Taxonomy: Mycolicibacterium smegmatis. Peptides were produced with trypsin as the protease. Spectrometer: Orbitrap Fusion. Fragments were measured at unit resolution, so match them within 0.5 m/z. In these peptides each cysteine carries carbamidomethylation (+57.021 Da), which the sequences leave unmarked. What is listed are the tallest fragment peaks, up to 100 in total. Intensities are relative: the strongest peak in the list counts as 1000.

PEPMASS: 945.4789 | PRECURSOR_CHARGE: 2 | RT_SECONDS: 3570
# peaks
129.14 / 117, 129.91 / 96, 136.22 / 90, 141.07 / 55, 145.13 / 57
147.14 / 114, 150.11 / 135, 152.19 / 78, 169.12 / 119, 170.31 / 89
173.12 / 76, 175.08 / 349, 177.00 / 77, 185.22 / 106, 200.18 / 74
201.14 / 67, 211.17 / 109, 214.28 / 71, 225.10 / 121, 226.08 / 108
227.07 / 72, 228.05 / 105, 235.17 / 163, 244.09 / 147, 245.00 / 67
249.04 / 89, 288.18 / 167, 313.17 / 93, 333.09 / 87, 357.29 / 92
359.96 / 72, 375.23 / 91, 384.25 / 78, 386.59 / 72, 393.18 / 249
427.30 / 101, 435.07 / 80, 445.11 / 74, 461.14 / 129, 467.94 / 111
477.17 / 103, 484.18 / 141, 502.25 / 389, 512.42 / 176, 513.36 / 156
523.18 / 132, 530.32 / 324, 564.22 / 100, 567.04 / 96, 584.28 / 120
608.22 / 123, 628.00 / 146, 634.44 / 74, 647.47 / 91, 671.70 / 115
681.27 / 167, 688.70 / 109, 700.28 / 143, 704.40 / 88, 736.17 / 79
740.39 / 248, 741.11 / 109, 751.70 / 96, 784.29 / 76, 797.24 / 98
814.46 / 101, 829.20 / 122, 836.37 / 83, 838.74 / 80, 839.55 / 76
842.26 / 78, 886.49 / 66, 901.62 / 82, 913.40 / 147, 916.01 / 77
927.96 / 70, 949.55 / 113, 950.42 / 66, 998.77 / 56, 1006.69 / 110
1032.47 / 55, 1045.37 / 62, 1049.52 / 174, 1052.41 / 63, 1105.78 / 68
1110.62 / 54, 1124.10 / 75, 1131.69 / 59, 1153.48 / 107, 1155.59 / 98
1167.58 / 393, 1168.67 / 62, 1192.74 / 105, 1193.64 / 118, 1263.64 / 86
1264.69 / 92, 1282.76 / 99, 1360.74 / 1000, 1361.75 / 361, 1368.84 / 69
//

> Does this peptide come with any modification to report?
No.

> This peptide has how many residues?
18 residues long.

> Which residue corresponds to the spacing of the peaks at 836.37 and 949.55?
Observed difference: 113.18. Matching residue: leucine or isoleucine (L/I). Residue mass: 113.08.

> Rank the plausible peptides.
GFTSHPAGSVLVEFGQTR [firm, 99%]

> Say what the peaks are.
175.08 y1, 177.00 a2, 288.18 b3-18, 375.23 b4-18, 393.18 b4, 461.14 y4, 502.25 a5, 530.32 b5, 608.22 y5, 836.37 y7, 842.26 b9, 949.55 y8, 950.42 y8 M+1, 1153.48 b12, 1192.74 y11, 1263.64 y12, 1264.69 b13-18, 1282.76 b13, 1360.74 y13, 1361.75 y13 M+1